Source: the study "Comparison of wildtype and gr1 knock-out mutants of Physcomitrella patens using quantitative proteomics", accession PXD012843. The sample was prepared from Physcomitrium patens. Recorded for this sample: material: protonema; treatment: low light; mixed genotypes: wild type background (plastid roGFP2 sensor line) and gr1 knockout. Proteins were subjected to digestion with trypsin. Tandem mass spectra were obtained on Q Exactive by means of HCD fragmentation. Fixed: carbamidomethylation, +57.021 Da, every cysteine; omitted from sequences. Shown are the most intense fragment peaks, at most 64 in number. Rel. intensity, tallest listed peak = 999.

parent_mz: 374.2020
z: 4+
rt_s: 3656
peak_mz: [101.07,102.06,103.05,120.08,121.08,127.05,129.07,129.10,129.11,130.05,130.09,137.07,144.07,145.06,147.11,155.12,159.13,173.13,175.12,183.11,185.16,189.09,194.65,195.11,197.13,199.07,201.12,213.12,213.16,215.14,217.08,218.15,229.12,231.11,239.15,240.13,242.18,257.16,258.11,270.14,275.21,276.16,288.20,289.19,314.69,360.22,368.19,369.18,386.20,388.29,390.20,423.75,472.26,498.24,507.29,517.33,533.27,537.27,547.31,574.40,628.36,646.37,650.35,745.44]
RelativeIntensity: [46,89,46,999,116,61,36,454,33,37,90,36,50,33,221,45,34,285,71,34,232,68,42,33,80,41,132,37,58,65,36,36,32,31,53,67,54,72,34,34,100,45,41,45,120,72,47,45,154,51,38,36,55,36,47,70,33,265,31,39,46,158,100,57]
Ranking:
#1 KQEFDTVEEIKK [confident]
PTMs: none
Calculated monoisotopic mass: 1492.7773 Da
Bond coverage: 10 of 11
Neutral mass: 1492.779 Da
Fragment annotation: 101.07 (Q immonium), 102.06 (E immonium), 120.08 (b2-H2O^2), 129.10 (y1-H2O), 130.09 (y1-NH3), 147.11 (y1), 173.13 (int. TV-CO), 183.11 (int. TV-H2O), 189.09 (int. DT-CO), 194.65 (y3^2), 199.07 (int. DT-H2O), 201.12 (int. TV), 217.08 (int. DT), 229.12 (int. VE), 239.15 (b2-H2O), 240.13 (b2-NH3), 242.18 (int. IK), 257.16 (b2), 258.11 (int. QE), 275.21 (y2), 314.69 (y5-H2O^2), 368.19 (b3-H2O), 369.18 (b3-NH3), 386.20 (b3), 388.29 (y3), 423.75 (y7^2), 472.26 (y8-H2O^2), 517.33 (y4), 533.27 (b4), 628.36 (y5-H2O), 646.37 (y5), 745.44 (y6)